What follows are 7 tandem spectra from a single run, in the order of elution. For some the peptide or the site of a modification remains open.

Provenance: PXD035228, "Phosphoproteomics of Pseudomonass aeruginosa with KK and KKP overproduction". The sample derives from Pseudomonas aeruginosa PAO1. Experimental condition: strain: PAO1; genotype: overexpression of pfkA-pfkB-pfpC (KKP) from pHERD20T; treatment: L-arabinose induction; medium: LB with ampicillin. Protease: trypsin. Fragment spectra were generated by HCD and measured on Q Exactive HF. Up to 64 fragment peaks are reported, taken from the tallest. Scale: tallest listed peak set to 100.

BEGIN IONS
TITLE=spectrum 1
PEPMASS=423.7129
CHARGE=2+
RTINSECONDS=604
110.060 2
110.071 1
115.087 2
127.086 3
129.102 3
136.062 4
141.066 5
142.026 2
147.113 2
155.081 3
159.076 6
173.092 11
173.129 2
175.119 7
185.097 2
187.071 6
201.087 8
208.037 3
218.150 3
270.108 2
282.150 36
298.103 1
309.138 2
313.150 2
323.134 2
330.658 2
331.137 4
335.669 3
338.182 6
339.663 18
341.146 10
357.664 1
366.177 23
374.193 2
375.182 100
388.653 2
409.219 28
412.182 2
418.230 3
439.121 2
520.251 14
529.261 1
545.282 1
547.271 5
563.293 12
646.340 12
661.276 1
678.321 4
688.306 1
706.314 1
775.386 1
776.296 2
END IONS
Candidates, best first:
* AEVEAEAK | highly likely
Fragment assignments: 147.113 y1 | 218.150 y2 | 418.230 y4 | 547.271 y5 | 646.340 y6 | 775.386 y7 | 201.087 b2 | 129.102 y1-H2O | 529.261 y5-H2O | 173.092 a2

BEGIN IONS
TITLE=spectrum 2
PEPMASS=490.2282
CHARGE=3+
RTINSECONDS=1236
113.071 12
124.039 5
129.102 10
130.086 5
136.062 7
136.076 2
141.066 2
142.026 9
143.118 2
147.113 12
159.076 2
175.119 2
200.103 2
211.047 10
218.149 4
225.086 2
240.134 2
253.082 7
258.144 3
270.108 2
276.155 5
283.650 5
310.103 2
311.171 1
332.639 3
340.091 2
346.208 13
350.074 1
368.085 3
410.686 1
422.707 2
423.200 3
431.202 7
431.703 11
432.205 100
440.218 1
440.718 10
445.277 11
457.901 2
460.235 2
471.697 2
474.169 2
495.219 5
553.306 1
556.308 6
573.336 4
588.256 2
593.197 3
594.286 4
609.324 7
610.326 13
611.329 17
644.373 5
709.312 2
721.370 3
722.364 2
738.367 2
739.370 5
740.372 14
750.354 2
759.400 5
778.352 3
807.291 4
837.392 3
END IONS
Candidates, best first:
* EAKS[Phospho]DVDAQVGAAK | highly likely
Fragment assignments: 147.113 y1 | 218.149 y2 | 346.208 y4 | 445.277 y5 | 573.336 y6 | 644.373 y7 | 759.400 y8 | 129.102 y1-H2O | 130.086 y1-NH3 | 556.308 y6-NH3 | 311.171 b3-H2O | 593.197 b5-H2O | 807.291 b7-H2O

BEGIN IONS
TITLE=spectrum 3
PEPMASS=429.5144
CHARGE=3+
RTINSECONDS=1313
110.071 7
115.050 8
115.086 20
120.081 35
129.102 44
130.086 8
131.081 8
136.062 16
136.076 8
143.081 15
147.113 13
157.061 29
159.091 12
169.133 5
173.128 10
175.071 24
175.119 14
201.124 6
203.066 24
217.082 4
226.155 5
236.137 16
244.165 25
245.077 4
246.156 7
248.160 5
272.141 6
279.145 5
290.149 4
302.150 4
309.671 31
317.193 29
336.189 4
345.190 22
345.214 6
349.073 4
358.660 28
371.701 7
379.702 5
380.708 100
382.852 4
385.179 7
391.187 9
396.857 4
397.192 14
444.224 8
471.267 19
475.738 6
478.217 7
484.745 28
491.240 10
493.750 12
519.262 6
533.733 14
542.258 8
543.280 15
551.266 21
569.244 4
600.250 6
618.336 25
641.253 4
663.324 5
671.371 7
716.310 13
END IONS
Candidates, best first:
* SDEWKS[Phospho]ETPK | highly likely
* SDEWKSET[Phospho]PK | less likely
Fragment assignments, assuming the first: 147.113 y1 | 244.165 y2 | 345.214 y3 | 641.253 y5 | 385.179 y6(2+) | 478.217 y7(2+) | 600.250 y9(2+) | 203.066 b2 | 129.102 y1-H2O | 130.086 y1-NH3 | 226.155 y2-H2O | 543.280 y5-H3PO4 | 272.141 y5-H3PO4(2+) | 671.371 y6-H3PO4 | 336.189 y6-H3PO4(2+) | 493.750 y8-H3PO4(2+) | 533.733 y8-H2O(2+) | 551.266 y9-H3PO4(2+) | 175.071 a2 | 396.857 prec-H3PO4(3+) | 444.224 int(EWK) | 159.091 immonium W

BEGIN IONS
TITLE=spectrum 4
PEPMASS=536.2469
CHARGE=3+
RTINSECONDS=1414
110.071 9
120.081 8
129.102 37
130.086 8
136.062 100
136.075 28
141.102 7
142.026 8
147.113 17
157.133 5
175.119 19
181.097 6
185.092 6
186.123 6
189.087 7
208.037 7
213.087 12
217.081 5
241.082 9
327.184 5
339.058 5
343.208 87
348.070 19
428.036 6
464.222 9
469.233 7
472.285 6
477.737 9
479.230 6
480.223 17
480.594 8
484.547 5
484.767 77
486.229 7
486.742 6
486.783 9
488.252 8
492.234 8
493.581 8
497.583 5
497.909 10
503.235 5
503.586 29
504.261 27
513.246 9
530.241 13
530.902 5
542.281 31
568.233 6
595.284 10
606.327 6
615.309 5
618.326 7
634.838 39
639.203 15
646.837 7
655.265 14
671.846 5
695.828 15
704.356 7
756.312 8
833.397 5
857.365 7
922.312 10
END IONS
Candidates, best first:
* [Acetyl]-S[Phospho]EGKDPADGRPSLR | highly likely
Fragment assignments: 175.119 y1 | 472.285 y4 | 343.208 y6(2+) | 484.767 y9(2+) | 542.281 y10(2+) | 606.327 y11(2+) | 634.838 y12(2+) | 339.058 b2 | 639.203 b5 | 922.312 b8 | 241.082 b2-H3PO4 | 503.586 prec-H3PO4(3+) | 530.241 prec-H2O(3+)

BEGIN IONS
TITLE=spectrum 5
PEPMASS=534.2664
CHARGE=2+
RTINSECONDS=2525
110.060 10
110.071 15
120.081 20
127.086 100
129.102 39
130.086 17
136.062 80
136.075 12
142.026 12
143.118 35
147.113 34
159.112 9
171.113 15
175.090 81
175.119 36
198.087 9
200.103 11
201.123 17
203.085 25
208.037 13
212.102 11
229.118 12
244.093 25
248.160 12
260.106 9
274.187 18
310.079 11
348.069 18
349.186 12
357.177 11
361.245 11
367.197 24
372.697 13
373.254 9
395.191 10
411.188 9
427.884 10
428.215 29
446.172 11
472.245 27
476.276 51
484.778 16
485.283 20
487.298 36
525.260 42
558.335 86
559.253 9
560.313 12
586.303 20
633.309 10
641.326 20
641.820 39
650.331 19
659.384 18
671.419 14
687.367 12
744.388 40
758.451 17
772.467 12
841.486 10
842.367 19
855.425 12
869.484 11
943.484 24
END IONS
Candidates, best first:
* QS[Phospho]TIANVVR | almost certain
Fragment assignments: 175.119 y1 | 274.187 y2 | 373.254 y3 | 487.298 y4 | 558.335 y5 | 671.419 y6 | 772.467 y7 | 841.486 y8-H3PO4 | 198.087 b2-H3PO4 | 525.260 prec-H2O(2+)

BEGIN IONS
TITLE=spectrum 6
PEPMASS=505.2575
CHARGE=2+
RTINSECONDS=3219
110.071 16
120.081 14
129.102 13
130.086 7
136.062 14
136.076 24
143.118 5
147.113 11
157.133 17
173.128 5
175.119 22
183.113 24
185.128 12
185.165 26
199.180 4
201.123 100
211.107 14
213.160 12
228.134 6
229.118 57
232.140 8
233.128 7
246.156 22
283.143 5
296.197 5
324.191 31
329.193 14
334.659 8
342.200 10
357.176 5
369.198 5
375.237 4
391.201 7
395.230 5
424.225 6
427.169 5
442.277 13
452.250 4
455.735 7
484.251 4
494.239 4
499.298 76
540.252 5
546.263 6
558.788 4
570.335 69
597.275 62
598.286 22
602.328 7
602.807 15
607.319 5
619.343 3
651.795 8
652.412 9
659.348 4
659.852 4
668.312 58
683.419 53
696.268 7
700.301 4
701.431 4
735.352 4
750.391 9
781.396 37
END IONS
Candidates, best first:
* EVLAGLT[Phospho]AR | almost certain
Fragment assignments: 175.119 y1 | 246.156 y2 | 427.169 y3 | 540.252 y4 | 597.275 y5 | 668.312 y6 | 334.659 y6(2+) | 781.396 y7 | 391.201 y7(2+) | 229.118 b2 | 342.200 b3 | 329.193 y3-H3PO4 | 442.277 y4-H3PO4 | 499.298 y5-H3PO4 | 570.335 y6-H3PO4 | 683.419 y7-H3PO4 | 211.107 b2-H2O | 324.191 b3-H2O | 395.230 b4-H2O | 452.250 b5-H2O | 201.123 a2 | 157.133 int(LA-CO) | 185.128 int(LA) | 185.165 int(VL-CO) | 213.160 int(VL)

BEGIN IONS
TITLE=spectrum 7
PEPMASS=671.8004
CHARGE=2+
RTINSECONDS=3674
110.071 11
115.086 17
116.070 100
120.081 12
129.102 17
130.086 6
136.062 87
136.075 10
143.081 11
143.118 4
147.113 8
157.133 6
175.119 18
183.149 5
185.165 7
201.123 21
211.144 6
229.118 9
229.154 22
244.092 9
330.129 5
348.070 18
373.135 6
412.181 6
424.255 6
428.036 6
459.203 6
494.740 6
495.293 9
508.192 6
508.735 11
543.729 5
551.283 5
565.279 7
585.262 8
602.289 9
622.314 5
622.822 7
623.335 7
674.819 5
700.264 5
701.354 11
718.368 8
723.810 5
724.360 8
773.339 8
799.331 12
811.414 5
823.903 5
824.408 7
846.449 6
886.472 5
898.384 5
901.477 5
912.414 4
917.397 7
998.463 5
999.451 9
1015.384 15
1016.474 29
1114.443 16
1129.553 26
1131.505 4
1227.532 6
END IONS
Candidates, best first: unidentified